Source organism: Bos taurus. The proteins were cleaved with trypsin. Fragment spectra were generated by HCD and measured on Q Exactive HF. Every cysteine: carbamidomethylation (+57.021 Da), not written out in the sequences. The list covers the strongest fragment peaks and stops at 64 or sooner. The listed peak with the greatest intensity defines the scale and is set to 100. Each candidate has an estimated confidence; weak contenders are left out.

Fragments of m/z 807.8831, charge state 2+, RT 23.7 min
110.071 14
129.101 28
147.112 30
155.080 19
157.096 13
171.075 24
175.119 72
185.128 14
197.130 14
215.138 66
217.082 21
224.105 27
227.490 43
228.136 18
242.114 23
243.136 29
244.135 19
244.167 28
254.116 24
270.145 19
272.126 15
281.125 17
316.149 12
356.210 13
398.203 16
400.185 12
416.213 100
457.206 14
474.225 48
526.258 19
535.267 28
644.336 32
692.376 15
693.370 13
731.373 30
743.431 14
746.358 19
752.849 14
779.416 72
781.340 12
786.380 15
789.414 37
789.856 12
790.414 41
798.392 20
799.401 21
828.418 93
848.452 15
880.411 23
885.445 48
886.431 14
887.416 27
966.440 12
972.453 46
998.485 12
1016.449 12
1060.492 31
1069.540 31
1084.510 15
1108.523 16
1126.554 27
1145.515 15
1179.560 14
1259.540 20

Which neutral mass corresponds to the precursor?
It is 1613.752 Da, since (m/z − 1.00728) × 2 gives that value.

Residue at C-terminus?
Lysine, K.

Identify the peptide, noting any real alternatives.
EILNEEDEVQPN[Deamidated]GK, probability 0.85

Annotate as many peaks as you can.
129.101 → y1-H2O
147.112 → y1
215.138 → a2
243.136 → b2
398.203 → y4-H2O
416.213 → y4
887.416 → y8
1016.449 → y9
1145.515 → y10
1259.540 → y11

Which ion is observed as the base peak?
m/z 416.213, ion y4, the last 4 residues (PNGK), charge 1+.